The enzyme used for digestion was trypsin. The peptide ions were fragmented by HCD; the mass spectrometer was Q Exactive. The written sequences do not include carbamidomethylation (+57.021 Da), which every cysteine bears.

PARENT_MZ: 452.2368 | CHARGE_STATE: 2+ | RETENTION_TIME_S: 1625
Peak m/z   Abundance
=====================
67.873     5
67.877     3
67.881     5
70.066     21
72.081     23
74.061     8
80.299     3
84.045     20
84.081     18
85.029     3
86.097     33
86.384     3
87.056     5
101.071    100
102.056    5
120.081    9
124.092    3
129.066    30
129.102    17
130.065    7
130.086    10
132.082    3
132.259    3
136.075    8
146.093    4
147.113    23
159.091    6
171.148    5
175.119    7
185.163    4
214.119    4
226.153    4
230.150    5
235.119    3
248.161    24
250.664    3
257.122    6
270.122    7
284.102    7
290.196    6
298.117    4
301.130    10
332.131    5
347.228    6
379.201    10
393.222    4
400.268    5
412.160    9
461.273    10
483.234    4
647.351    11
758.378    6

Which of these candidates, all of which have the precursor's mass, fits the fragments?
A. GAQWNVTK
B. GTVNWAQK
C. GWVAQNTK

Answer: A

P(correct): 0.99
Fragment assignments: a2 = 101.071; b2 = 129.066; y2 = 248.161; immonium V = 72.081; y1 = 147.113; immonium Q-17 = 84.045; immonium K-17 = 84.081; y1-18 = 129.102; y5 = 647.351; y4 = 461.273; WN internal = 301.130; y6-18^2 = 379.201; y1-17 = 130.086; immonium T = 74.061; y3 = 347.228; immonium W = 159.091; y6-17 = 758.378; b3 = 257.122; y2-18 = 230.150; immonium N = 87.056; NV internal = 214.119